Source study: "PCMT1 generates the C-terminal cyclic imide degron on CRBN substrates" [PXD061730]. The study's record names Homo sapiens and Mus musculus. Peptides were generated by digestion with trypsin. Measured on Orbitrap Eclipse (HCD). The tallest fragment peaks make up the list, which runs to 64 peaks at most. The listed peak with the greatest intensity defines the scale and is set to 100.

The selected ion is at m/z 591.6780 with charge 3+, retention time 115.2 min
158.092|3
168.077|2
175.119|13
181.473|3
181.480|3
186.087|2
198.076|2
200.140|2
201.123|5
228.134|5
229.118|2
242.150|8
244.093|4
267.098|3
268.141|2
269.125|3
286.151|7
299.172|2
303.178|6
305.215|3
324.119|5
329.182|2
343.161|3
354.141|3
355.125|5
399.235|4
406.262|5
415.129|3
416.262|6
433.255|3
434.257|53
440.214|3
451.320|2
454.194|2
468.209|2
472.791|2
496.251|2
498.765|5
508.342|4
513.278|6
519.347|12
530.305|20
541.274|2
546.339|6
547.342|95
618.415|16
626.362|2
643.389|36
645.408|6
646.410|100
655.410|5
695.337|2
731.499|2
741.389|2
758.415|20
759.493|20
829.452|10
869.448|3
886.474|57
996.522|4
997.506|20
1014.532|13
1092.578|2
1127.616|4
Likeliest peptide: (+304.21)-ELVLQGADINLQR - 99%
Modifications: a TMTpro tag on the N-terminus
Molecular formula: C71[13C]7H134N20[15N]2O24
Neutral mass: 1772.012 Da
Fragment annotation:
* 158.09 = y1-NH3
* 175.12 = y1
* 186.09 = int(QG)
* 200.14 = int(IN-CO)
* 201.12 = int(DI-CO)
* 228.13 = int(IN)
* 229.12 = int(DI)
* 242.15 = int(LQ)
* 244.09 = int(GAD)
* 286.15 = y2-NH3
* 299.17 = int(LQG)
* 303.18 = y2
* 305.22 = tag ion
* 343.16 = int(DIN)
* 399.24 = y3-NH3
* 406.26 = a1
* 416.26 = y3
* 434.26 = b1
* 498.77 = y9-H2O^2+
* 513.28 = y4-NH3
* 519.35 = a2
* 530.31 = y4
* 547.34 = b2
* 618.42 = a3
* 626.36 = y5-NH3
* 643.39 = y5
* 646.41 = b3
* 731.50 = a4
* 741.39 = y6-NH3
* 758.42 = y6
* 759.49 = b4
* 829.45 = y7
* 869.45 = y8-NH3
* 886.47 = y8
* 996.52 = y9-H2O
* 997.51 = y9-NH3
* 1014.53 = y9
* 1127.62 = y10